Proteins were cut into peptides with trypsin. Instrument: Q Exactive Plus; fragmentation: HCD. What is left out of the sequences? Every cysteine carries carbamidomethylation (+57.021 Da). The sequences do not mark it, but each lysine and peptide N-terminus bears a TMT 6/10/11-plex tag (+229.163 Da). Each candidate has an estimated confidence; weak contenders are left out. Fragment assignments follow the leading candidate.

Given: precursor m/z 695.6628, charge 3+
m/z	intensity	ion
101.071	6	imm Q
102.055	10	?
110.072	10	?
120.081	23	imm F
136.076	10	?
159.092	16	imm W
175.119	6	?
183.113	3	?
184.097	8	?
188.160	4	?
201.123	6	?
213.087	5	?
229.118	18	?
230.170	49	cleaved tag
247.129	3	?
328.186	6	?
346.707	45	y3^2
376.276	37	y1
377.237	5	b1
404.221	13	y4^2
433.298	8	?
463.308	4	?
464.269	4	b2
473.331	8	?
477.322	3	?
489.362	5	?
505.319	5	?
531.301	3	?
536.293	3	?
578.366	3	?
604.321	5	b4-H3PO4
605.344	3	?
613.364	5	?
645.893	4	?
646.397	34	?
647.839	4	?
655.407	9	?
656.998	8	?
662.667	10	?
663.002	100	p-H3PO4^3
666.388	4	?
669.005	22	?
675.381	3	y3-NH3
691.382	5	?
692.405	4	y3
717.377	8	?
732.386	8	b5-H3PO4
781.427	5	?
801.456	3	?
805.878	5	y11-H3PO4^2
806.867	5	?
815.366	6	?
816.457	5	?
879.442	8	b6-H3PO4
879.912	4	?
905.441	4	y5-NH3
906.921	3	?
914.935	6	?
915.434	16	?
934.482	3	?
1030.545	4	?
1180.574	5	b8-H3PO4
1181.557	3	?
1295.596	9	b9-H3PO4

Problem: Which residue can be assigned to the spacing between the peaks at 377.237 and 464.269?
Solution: gap=87.032; residue=serine (S); residue mass=87.032

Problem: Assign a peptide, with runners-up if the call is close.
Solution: {"FSAS[Phospho]QFWDDCRK": "95%"}

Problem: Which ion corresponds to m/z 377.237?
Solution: The signal at m/z 377.237 corresponds to b1, namely the first residue (F), charge 1+.

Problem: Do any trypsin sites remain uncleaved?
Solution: The missed-cleavage count is 1, with no cut after R11.